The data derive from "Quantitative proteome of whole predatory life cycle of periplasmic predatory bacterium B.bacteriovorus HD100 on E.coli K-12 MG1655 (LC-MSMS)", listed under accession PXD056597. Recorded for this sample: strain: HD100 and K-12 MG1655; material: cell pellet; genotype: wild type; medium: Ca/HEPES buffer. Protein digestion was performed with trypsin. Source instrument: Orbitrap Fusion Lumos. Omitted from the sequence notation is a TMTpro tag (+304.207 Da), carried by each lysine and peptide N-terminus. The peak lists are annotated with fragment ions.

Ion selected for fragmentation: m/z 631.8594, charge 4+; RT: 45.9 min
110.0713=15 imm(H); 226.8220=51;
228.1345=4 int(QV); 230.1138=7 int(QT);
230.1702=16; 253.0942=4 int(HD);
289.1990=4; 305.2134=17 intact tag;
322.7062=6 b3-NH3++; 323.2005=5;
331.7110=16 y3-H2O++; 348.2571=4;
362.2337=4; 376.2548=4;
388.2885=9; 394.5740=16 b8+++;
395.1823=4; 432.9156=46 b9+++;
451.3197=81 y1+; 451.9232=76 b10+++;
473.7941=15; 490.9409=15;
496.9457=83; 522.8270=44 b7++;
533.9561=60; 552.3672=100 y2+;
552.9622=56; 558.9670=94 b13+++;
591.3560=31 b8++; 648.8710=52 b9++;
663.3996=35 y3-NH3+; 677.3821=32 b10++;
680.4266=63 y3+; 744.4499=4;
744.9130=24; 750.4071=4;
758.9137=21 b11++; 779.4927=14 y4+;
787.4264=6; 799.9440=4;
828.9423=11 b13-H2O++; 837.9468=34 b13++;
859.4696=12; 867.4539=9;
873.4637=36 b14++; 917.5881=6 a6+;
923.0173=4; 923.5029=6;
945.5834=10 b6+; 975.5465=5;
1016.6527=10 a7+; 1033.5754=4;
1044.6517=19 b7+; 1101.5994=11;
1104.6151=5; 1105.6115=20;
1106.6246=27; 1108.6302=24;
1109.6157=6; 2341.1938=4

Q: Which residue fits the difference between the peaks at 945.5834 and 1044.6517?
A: The distance between the peaks is 99.0683, which fits the residue mass of valine (V), 99.0684.

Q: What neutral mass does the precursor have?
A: A neutral mass of 2523.408 Da follows from (m/z − 1.00728) × 4.

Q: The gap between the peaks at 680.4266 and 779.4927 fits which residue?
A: Observed difference: 99.0661. Matching residue: valine (V). Residue mass: 99.0684.

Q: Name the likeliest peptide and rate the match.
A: RVTGQVVHDGYTGAVQTK
How sure: high
Alternatives: none

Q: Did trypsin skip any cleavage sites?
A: Cleavage did not occur after R1; the total is 1.

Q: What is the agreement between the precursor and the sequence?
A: The error is +1.2 ppm, given a calculated m/z of 631.8586.